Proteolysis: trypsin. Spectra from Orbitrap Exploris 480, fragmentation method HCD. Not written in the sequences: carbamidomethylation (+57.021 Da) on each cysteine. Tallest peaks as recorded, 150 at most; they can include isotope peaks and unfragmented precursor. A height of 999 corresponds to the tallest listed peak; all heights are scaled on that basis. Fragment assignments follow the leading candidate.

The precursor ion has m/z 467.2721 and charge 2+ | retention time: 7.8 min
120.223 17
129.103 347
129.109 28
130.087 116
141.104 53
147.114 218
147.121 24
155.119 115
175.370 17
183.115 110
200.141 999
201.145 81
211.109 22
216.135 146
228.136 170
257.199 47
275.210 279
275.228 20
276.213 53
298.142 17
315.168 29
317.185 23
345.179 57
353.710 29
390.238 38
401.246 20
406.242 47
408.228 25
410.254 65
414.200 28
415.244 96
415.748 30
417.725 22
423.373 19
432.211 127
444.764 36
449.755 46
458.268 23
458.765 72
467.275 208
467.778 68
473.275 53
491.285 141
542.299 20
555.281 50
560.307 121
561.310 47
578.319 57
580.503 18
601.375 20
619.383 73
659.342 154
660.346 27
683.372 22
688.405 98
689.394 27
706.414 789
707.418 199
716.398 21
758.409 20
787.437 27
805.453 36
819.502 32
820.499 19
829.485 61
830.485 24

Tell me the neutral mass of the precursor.
Result 932.530 Da; calc: (m/z − 1.00728) × 2.

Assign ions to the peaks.
147.114 y1, 275.210 y2, 390.238 y3, 491.285 y4, 619.383 y5, 706.414 y6, 353.710 y6^2+, 819.502 y7, 410.254 y7^2+, 228.136 b2, 315.168 b3, 659.342 b6, 787.437 b7, 129.103 y1-18, 130.087 y1-17, 257.199 y2-18, 473.275 y4-18, 601.375 y5-18, 688.405 y6-18, 689.394 y6-17, 401.246 y7-18^2+, 211.109 b2-17, 298.142 b3-17, 200.141 a2, 458.268 parent-18^2+, 458.765 parent-17^2+, 467.275 parent^2+, 216.135 internal-SK, 317.185 internal-SKT, 345.179 internal-KTD, 432.211 internal-SKTD, 201.145 a2 M+1, 276.213 y2 M+1, 467.778 parent^2+ M+1, 660.346 b6 M+1, 707.418 y6 M+1, 820.499 y7 M+1

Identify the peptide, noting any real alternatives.
- NISKTDKK, probability 99%

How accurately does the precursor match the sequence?
+0.6 ppm, based on a calculated m/z of 467.2718.

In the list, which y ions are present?
y1, y2, y3, y4, y5, y6 and y7.

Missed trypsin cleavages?
2; cleavage was missed after K4 and K7.

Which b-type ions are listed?
b2, b3, b6 and b7.